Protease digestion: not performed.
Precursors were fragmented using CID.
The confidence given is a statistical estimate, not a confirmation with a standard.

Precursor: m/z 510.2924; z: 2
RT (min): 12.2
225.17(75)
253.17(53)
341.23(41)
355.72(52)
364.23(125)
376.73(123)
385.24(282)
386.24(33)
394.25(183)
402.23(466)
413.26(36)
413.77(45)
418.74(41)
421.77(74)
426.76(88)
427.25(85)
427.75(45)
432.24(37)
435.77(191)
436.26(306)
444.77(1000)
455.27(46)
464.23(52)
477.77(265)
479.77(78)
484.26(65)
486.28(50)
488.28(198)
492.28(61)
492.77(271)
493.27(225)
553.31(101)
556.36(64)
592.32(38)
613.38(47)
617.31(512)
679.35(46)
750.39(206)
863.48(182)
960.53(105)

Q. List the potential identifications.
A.
* RLASKGRTM [confident, 99%]

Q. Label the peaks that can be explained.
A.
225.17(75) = none
253.17(53) = b2-NH3
341.23(41) = b3
355.72(52) = none
364.23(125) = none
376.73(123) = b7-NH3++
385.24(282) = b7++
386.24(33) = none
394.25(183) = none
402.23(466) = none
413.26(36) = none
413.77(45) = none
418.74(41) = none
421.77(74) = none
426.76(88) = b8-H2O++
427.25(85) = b8-NH3++
427.75(45) = none
432.24(37) = y8++
435.77(191) = b8++
436.26(306) = none
444.77(1000) = none
455.27(46) = none
464.23(52) = y4
477.77(265) = none
479.77(78) = none
484.26(65) = none
486.28(50) = none
488.28(198) = none
492.28(61) = none
492.77(271) = none
493.27(225) = none
553.31(101) = none
556.36(64) = b5
592.32(38) = y5
613.38(47) = b6
617.31(512) = none
679.35(46) = y6
750.39(206) = y7
863.48(182) = y8
960.53(105) = none

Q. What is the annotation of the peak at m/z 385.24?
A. Identity of m/z 385.24: b7++ - the first 7 residues (RLASKGR), charge 2+.

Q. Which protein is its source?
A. Fermitin family homolog 3 (FERMT3, Q86UX7), residues 453 to 461.